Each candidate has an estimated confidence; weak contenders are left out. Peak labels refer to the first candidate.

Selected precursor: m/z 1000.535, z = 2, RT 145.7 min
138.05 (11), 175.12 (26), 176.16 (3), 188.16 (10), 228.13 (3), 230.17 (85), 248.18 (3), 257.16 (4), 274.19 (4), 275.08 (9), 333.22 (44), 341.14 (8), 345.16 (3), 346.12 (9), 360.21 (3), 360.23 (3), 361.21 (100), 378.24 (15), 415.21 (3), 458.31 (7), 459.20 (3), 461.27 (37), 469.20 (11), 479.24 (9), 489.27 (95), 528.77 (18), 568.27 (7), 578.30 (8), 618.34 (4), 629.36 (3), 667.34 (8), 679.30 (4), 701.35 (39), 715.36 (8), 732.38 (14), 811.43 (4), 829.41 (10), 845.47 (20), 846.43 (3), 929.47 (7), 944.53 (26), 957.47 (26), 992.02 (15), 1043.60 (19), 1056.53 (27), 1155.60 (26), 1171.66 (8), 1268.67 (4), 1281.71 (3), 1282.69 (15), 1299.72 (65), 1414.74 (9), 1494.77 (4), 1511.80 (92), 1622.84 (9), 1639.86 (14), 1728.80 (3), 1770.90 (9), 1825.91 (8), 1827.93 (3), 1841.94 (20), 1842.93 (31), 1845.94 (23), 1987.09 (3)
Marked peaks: 175.12 -> y1 +R, 274.19 -> y2 +V, 458.31 -> y4 +AI, 618.34 -> y5 +C[+57.0215], 732.38 -> y6 +N, 845.47 -> y7 +I, 944.53 -> y8 +V, 1043.60 -> y9 +V, 1171.66 -> y10 +Q, 1299.72 -> y11 +Q, 1414.74 -> y12 +D, 1511.80 -> y13 +P, 1639.86 -> y14 +Q, 361.21 -> b1 +[+229.1629]-M, 489.27 -> b2 +Q, 701.35 -> b4 +PD, 829.41 -> b5 +Q, 957.47 -> b6 +Q, 1056.53 -> b7 +V, 1155.60 -> b8 +V, 257.16 -> y2-NH3, 715.36 -> y6-NH3, 1282.69 -> y11-NH3, 1494.77 -> y13-NH3, 1622.84 -> y14-NH3, 811.43 -> y14-H2O++, 333.22 -> a1, 461.27 -> a2, 929.47 -> a6, 992.02 -> parent-NH3++, 228.13 -> int(QV), 275.08 -> int(NC[+57.0215]), 341.14 -> int(QPD), 345.16 -> int(C[+57.0215]AI), 346.12 -> int(NC[+57.0215]A), 459.20 -> int(INC[+57.0215]A), 469.20 -> int(QPDQ), 568.27 -> int(PDQQV), 667.34 -> int(PDQQVV), 230.17 -> intact tag
Suggested sequence: [+229.1629]-MQPDQQVVINC[+57.0215]AIVR
Confidence: 0.99
Other candidates: none close
Molecular formula: C82[13C]4H147N24[15N]O25S2 | Theoretical neutral mass: 1999.0546 Da | Share of listed intensity explained: 82% | Cleavages seen: 13 of 14 | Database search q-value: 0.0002 | From protein: Vasodilator-stimulated phosphoprotein (VASP, P50552) | Organism: Homo sapiens | Observed mass: 1999.055 Da

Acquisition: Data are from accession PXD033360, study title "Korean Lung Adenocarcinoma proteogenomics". The sample was sourced from Homo sapiens. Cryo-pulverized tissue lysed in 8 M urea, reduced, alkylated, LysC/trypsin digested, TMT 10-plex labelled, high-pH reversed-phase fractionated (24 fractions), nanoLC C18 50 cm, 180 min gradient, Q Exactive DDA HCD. Sample conditions: material: lung tissue; clinical group: never-smoker lung adenocarcinoma without EGFR or ALK alteration; extract: tryptic peptides, high-pH reversed-phase fraction, global proteome; fraction: 17. Proteins were cut into peptides with trypsin. The spectra come from Q Exactive, and fragmentation was by HCD.